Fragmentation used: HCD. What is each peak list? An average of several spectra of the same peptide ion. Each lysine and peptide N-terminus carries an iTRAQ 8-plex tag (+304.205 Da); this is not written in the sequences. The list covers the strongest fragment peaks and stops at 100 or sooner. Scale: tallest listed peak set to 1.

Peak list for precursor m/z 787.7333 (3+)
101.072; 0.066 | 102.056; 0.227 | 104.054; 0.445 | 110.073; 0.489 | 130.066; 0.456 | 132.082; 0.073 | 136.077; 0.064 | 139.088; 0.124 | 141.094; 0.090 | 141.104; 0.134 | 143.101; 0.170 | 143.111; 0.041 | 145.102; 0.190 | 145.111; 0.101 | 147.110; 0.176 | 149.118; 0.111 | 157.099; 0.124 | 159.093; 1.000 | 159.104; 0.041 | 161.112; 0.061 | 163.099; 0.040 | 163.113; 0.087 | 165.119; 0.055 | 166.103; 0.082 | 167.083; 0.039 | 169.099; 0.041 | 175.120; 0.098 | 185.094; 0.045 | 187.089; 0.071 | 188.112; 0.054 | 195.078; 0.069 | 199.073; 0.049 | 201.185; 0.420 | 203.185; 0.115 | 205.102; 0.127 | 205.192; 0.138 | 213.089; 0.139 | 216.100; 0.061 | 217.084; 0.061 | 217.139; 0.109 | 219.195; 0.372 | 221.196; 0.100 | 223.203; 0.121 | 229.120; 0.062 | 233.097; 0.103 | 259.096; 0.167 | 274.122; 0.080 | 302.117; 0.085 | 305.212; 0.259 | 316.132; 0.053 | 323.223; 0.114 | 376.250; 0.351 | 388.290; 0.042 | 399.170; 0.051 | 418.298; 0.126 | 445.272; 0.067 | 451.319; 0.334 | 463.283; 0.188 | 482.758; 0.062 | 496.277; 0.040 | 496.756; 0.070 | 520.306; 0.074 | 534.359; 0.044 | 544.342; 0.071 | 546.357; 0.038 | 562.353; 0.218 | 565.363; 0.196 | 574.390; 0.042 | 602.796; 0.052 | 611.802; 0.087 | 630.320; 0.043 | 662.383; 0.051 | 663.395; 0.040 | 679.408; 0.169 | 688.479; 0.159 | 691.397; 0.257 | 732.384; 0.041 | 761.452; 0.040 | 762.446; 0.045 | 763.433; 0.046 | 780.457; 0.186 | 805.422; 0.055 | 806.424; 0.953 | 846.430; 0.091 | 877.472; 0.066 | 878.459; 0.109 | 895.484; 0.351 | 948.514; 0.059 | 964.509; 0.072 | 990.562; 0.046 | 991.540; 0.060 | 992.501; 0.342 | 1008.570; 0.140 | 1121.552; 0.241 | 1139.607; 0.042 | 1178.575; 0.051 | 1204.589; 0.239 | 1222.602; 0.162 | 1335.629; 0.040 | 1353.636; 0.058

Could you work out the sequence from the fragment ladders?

With a charge of 3+, the precursor at m/z 787.7333 amounts to 2360.178 Da as a neutral molecule.

y series, C-terminal residue first, counted from water plus a proton (19.018):
y1 451.319: +432.301 = K(+304.21)
y2 565.363: +114.044 = N
y3 679.408: +114.045 = N
y4 780.457: +101.049 = T
y5 895.484: +115.027 = D
y6 1008.570: +113.086 = L/I
y7 1139.607: +131.037 = M
MH+ exceeds the last y ion by 1221.58, corresponding to a gap (residues unknown)

b ladder from the N-terminus, baseline proton = 1.007:
b1 376.250: +375.243 = A with the terminal +304.21
b2 463.283: +87.033 = S
b3 562.353: +99.070 = V
b4 691.397: +129.044 = E
b5 806.424: +115.027 = D
b6 992.501: +186.077 = W
b7 1121.552: +129.051 = E
b8 1222.602: +101.050 = T
b9 1353.636: +131.034 = M

Matched to ASVEDWETMIDTNNK, 2360.178 Da calc. The mass differences alone cannot distinguish L from I.

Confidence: 99%
Ions assigned: imm E (102.06); imm M (104.05); imm W (159.09); internal-DT-18 (199.07); internal-TM-28 (205.10); internal-TN (216.10); internal-DT (217.08); internal-VE (229.12); internal-TM (233.10); internal-DW-28 (274.12); internal-DW (302.12); intact tag (305.21); internal-WE (316.13); b(1) (376.25); b(2)-18 (445.27); y(1) (451.32); b(2) (463.28); y(6)-17^2 (496.28); a(3) (534.36); b(3)-18 (544.34); b(3) (562.35); y(2) (565.36); y(3)-17 (662.38); a(4) (663.40); y(3) (679.41); b(4) (691.40); y(4)-18 (762.45); y(4)-17 (763.43); y(4) (780.46); b(5) (806.42); y(5)-18 (877.47); y(5)-17 (878.46); y(5) (895.48); a(6) (964.51); y(6)-18 (990.56); y(6)-17 (991.54); b(6) (992.50); y(6) (1008.57); b(7) (1121.55); y(7) (1139.61); b(8)-18 (1204.59); b(8) (1222.60); b(9)-18 (1335.63); b(9) (1353.64)